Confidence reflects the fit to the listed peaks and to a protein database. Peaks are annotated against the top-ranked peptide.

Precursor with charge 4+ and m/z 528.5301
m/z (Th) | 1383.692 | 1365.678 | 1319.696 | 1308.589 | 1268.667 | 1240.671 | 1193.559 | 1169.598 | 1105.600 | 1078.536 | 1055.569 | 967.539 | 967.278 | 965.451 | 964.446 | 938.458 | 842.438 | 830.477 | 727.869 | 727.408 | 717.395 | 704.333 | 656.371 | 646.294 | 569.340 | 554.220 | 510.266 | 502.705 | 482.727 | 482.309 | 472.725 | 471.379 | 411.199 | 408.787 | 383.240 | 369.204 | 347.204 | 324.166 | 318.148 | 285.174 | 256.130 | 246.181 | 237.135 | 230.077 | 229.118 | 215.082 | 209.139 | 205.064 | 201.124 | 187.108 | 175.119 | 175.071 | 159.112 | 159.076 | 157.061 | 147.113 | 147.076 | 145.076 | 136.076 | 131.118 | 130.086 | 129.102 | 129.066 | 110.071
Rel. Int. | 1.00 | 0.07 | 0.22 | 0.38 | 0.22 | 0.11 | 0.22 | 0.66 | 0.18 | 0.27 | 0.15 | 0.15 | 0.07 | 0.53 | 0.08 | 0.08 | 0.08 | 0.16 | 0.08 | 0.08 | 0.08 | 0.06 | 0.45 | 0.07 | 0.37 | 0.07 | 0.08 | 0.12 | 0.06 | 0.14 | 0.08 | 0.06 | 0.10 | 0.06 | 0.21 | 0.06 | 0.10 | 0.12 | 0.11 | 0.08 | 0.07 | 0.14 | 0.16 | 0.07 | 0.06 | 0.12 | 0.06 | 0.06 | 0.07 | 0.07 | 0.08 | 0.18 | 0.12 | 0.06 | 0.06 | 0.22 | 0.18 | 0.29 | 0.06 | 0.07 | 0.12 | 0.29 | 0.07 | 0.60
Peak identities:
m/z 147.113: y1 +K
m/z 246.181: y2 +V
m/z 383.240: y3 +H
m/z 482.309: y4 +V
m/z 569.340: y5 +S
m/z 285.174: y5++
m/z 656.371: y6 +S
m/z 727.408: y7 +A
m/z 842.438: y8 +D
m/z 205.064: b2 +M(+15.99)G
m/z 318.148: b3 +I
m/z 717.395: b7
m/z 830.477: b8 +I
m/z 967.539: b9 +H
m/z 1169.598: b11 +SD
m/z 1268.667: b12 +V
m/z 1383.692: b13 +D
m/z 727.869: b14++ +A
m/z 129.102: y1-H2O
m/z 130.086: y1-NH3
m/z 1105.600: b11-CH4SO
m/z 1319.696: b13-CH4SO
m/z 1365.678: b13-H2O
m/z 1240.671: a12
m/z 147.076: internal SS-CO
m/z 157.061: internal SS-H2O
m/z 159.076: internal AS
m/z 159.112: internal SV-CO
m/z 175.071: internal SS
m/z 187.108: internal SV
m/z 201.124: internal TV
m/z 209.139: internal VH-CO
m/z 237.135: internal VH
m/z 324.166: internal SVH
m/z 411.199: internal SSVH
m/z 110.071: immonium H
Candidates, best first:
#1 M(+15.99)GIKTVAIHSDVDASSVHVK via the M+1 peak (99%)
PTMs: oxidation on M1; Calculated monoisotopic mass: 2109.0888 Da; Share of listed intensity explained: 67%; Cleavages seen: 14 of 19; Protein match: Propionyl-CoA carboxylase alpha chain, mitochondrial (PCCA, P05165); Protein's organism: Homo sapiens

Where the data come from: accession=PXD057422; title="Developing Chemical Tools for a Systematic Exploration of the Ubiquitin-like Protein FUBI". Sampled organism(s): Homo sapiens. Conditions of this sample: strain: HEK293T; material: cell lysate pulldown; extract: neutravidin affinity pulldown. The peptides come from proteins digested with trypsin. The instrument used was Orbitrap Exploris 480. Multiply charged fragments may be listed at their singly charged m/z, since the data were charge-deconvoluted.